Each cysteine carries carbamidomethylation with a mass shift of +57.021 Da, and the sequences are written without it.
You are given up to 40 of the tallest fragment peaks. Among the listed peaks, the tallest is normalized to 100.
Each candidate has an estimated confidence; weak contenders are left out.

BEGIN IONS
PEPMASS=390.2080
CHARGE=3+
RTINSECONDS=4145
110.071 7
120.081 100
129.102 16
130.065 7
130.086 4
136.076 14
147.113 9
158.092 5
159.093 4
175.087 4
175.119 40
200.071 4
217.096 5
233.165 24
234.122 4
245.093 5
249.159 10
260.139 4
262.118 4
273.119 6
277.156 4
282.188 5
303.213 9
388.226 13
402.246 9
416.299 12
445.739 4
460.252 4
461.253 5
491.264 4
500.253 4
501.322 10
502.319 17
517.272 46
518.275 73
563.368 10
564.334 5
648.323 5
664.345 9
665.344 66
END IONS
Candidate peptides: {"NFNETFLKR": "near certain"}
Modified residues: none
Chemical formula: C53H81N15O15
Error: -1.3 ppm
Share of listed intensity explained: 36%
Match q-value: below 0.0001
Taxon: Mus musculus
Residues whose order the peaks leave open: N1-F2, N3-T5
Annotated peaks: Imm-F 120.081 | y1-NH3+ 158.092 | y1+ 175.119 | a2+ 234.122 | b2-NH3+ 245.093 | b2+ 262.118 | y4++ 282.188 | y2+ 303.213 | y6-H2O++ 388.226 | y3+ 416.299 | y7-NH3++ 445.739 | y4+ 563.368

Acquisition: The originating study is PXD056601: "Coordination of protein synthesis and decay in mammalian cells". The material is from Mus musculus. Proteins were proteolysed with trypsin. MS2 spectra: HCD, acquired on Orbitrap Exploris 480.